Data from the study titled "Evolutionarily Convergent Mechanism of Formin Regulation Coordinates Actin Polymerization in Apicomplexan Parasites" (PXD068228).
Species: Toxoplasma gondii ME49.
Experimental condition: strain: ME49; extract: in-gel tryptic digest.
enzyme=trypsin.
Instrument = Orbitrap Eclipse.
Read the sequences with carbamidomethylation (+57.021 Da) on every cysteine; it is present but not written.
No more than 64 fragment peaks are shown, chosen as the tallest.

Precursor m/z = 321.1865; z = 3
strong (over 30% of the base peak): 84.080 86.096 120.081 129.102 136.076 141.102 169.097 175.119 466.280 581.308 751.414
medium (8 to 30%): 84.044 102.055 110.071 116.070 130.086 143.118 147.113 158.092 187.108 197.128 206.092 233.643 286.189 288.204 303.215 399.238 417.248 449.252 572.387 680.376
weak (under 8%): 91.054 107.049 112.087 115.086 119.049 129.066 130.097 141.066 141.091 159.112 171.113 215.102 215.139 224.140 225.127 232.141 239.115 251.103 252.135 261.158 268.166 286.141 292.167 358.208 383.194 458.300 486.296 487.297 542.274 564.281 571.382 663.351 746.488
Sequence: LPAVDYKR (near certain)
PTMs: none | Theoretical neutral mass: 960.5393 Da | Mass error: -1.7 ppm | Precursor neutral mass: 960.538 Da
Interpreted peaks: 86.096 -> imm L/I; 175.119 -> y1; 136.076 -> imm Y; 141.102 -> PA-CO internal; 84.080 -> imm K-NH3; 466.280 -> y3; 169.097 -> PA internal; 751.414 -> y6; 581.308 -> y4; 680.376 -> y5; 303.215 -> y2; 143.118 -> AV-CO internal; 187.108 -> VD-CO internal; 158.092 -> y1-NH3; 233.643 -> y3++; 286.189 -> y2-NH3; 449.252 -> y3-NH3; 171.113 -> AV internal; 286.141 -> AVD internal; 383.194 -> PAVD internal; 112.087 -> imm R-NH3; 564.281 -> y4-NH3; 292.167 -> YK internal; 268.166 -> PAV internal; 225.127 -> y3-NH3++; 663.351 -> y5-NH3; 215.102 -> VD internal